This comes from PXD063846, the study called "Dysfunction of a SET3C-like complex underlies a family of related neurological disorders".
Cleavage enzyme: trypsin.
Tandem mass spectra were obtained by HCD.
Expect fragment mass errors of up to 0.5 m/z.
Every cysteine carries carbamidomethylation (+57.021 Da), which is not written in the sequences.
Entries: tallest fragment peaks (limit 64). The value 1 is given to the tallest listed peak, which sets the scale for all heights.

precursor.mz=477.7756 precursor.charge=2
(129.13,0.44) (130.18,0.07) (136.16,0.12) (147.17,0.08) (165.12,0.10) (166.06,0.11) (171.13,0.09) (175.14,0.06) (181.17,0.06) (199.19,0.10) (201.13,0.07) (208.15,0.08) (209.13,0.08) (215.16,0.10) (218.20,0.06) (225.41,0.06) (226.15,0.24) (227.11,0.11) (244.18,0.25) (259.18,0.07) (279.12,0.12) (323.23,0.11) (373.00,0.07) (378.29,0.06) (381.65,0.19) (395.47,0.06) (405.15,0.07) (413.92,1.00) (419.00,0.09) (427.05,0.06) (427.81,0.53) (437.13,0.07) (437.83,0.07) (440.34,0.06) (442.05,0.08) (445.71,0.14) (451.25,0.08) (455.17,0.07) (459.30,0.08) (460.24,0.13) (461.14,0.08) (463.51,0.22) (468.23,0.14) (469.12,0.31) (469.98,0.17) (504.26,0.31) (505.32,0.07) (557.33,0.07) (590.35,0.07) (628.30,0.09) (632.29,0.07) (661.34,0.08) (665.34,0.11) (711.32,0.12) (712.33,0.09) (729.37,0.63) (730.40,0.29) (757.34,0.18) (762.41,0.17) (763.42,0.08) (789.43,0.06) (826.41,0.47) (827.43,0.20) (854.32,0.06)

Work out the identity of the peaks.
166.06 -> y1 +M[Oxidation], 279.12 -> y2 +L, 504.26 -> y4 +PQ, 632.29 -> y5 +K, 729.37 -> y6 +P, 826.41 -> y7 +P, 413.92 -> y7 2+, 226.15 -> b2 +KP, 323.23 -> b3 +P, 451.25 -> b4 +K, 789.43 -> b7 +PQL, 208.15 -> b2-H2O, 469.12 -> precursor-H2O 2+, 505.32 -> y4 13C, 730.40 -> y6 13C, 827.43 -> y7 13C

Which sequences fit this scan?
- KPPKPQLM[Oxidation] (prob. 99%)